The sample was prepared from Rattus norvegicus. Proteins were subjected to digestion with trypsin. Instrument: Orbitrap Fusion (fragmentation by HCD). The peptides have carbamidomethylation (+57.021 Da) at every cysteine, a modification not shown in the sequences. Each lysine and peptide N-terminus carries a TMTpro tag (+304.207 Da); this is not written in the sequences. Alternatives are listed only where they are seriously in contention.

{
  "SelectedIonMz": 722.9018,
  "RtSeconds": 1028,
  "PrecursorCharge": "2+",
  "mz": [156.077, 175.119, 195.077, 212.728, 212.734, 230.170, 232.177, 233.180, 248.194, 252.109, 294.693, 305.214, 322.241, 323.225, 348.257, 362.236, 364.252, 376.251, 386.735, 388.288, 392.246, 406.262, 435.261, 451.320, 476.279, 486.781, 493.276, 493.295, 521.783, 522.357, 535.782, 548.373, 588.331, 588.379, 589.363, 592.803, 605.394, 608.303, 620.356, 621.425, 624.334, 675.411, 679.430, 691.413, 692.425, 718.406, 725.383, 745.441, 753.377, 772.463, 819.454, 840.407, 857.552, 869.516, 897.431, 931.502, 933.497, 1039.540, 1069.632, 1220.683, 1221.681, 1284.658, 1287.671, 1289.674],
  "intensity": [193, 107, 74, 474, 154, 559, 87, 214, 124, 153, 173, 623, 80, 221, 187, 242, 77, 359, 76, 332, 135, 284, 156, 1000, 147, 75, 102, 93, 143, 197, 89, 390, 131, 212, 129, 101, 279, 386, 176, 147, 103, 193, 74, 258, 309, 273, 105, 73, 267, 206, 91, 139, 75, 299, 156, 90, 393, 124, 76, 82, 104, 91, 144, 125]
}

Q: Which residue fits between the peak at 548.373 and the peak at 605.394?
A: It works out to 57.021, which fits glycine (G) (residue mass 57.021).

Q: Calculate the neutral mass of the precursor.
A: 1443.789 Da, from (m/z − 1.00728) × 2.

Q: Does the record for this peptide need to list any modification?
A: None.

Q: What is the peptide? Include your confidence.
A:
* TSMESGPK, very strong

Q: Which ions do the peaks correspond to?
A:
  305.214 whole tag
  406.262 b1
  451.320 y1
  493.295 b2
  548.373 y2
  605.394 y3
  624.334 b3
  692.425 y4
  725.383 a4
  753.377 b4
  840.407 b5
  897.431 b6
  1039.540 y7

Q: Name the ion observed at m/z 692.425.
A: It is y4 at m/z 692.425: the last 4 residues (SGPK), charge 1+.

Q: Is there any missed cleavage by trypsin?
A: It has none.